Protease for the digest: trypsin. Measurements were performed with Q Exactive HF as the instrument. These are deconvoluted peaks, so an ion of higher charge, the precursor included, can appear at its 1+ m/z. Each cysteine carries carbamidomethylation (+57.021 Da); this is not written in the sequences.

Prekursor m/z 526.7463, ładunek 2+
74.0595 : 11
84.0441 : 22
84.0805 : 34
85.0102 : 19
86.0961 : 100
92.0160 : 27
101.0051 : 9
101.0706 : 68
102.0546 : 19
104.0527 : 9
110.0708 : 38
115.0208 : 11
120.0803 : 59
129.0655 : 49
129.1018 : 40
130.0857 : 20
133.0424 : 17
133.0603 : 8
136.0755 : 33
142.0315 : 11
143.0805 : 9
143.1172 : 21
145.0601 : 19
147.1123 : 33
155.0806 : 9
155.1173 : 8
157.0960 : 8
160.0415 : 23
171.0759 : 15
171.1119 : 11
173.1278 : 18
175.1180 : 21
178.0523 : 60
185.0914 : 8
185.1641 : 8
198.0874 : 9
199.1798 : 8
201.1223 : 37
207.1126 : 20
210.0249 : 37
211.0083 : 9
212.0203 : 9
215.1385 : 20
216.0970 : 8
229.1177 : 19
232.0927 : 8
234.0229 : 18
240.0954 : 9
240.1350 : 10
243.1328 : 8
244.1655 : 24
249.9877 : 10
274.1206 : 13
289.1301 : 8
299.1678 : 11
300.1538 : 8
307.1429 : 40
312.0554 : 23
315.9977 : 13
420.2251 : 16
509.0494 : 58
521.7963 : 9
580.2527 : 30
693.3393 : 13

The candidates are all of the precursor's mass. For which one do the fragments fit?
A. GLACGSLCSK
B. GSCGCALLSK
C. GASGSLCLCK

C
Count of matched b and y ions: 2 for A, 2 for B and 7 for C.

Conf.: 99%
Peak labels:
86.0961 imm L/I
101.0706 a2
129.0655 b2
307.1429 y2
129.1018 y1-H2O
84.0805 imm K-NH3
147.1123 y1
580.2527 y4
130.0857 y1-NH3
133.0424 imm C(cam)
420.2251 y3
693.3393 y5
198.0874 b3-H2O
289.1301 y2-H2O
232.0927 int. SGS
216.0970 b3